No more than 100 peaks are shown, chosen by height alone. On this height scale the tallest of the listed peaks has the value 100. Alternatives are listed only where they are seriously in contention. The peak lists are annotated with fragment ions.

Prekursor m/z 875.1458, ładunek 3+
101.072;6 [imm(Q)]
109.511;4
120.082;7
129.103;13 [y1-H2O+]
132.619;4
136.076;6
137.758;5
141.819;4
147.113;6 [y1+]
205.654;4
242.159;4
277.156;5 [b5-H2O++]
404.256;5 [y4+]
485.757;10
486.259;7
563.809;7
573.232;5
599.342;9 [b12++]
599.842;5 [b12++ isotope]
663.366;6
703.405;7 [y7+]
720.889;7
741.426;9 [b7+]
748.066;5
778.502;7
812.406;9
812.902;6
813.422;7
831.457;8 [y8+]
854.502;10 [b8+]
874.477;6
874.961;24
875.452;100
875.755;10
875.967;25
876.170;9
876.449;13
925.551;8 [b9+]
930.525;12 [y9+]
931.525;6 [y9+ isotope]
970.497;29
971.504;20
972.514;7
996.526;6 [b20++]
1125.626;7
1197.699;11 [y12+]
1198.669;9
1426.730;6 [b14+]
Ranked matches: {"LSRVDGIIAQGSNDPAVVQAIDSAVK": 0.90}
Mods: none
Molecular formula: C112H191N33O39
Monoisotopic mass: 2622.3977 Da
Explained intensity: 26%
Backbone bonds with an ion: 11 of 25
Organism: Acididesulfobacillus acetoxydans
Neutral mass: 2622.416 Da
Order taken from the database: L1-I7, Q10-S12, N13-D14, P15-V17, I21-D22, S23-V25

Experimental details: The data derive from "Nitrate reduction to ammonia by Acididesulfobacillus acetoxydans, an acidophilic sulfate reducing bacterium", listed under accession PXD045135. Species sampled: Acididesulfobacillus acetoxydans. Experimental condition: strain: DSM 29876; material: cells; medium: anoxic basal medium with glycerol and yeast extract; time: mid-exponential phase; treatment: nitrate as electron acceptor (20 mM nitrate). Peptides were produced with trypsin as the protease. Acquisition details: instrument Orbitrap Exploris 480, fragmentation HCD.